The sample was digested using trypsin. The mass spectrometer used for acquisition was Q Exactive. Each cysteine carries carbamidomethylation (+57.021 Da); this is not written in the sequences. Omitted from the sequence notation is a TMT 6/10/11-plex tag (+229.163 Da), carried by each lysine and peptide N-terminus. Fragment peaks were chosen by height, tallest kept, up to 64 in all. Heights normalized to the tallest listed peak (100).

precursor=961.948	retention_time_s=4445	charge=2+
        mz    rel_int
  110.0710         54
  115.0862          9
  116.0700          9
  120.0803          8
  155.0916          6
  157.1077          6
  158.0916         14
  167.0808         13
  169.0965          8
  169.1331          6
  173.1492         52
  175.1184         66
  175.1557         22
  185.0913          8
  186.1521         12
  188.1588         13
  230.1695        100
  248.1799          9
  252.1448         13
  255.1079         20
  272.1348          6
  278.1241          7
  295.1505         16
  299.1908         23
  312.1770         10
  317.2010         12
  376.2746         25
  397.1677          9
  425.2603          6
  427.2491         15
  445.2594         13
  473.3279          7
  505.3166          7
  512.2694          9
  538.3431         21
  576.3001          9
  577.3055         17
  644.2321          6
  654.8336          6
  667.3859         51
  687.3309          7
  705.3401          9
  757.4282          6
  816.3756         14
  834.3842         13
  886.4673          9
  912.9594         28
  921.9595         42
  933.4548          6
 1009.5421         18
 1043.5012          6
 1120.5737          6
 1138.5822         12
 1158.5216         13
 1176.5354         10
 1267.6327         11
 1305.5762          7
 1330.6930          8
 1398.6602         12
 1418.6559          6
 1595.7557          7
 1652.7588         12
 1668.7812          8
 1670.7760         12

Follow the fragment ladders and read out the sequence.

Precursor m/z 961.948 at 2+ works out to 1921.881 Da neutral mass.

Series: y; read from: C-terminus; start: water plus a proton (19.018):
y1 175.1184: +156.1006 = R
y2 312.1770: +137.0586 = H
y3 425.2603: +113.0833 = L/I
y4 538.3431: +113.0828 = L/I
y5 667.3859: +129.0428 = E
y? 1009.5421: +342.1562 = a stretch that the mass alone does not identify
y? 1138.5822: +129.0401 = E
y? 1267.6327: +129.0505 = E
y? 1398.6602: +131.0275 = M
Interval from the last y ion to the full peptide (MH+): 524.23 = a stretch that the mass alone does not identify

These singly charged ions give only part of the sequence: (524.23 Da)MEE(342.1562 Da)ELLHR. Each L may be isoleucine.

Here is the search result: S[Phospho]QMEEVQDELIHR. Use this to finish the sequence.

The gap of 524.23 is [TMT6plex]-S[Phospho]Q, calculated 524.220.
The gap of 342.1562 is VQD, calculated 342.154.
Peptide mass: 1921.881 Da (calculated).

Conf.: 99%
Fragment ions:
m/z 175.1184: y1
m/z 312.1770: y2
m/z 425.2603: y3
m/z 538.3431: y4
m/z 667.3859: y5
m/z 1009.5421: y8
m/z 1138.5822: y9
m/z 1267.6327: y10
m/z 1398.6602: y11
m/z 397.1677: b1
m/z 157.1077: y1-18
m/z 158.0916: y1-17
m/z 295.1505: y2-17
m/z 1120.5737: y9-18
m/z 427.2491: b2-98
m/z 687.3309: b4-98
m/z 816.3756: b5-98
m/z 1043.5012: b7-98
m/z 1158.5216: b8-98
m/z 912.9594: precursor-98^2
m/z 110.0710: imm(H)
m/z 230.1695: tag ion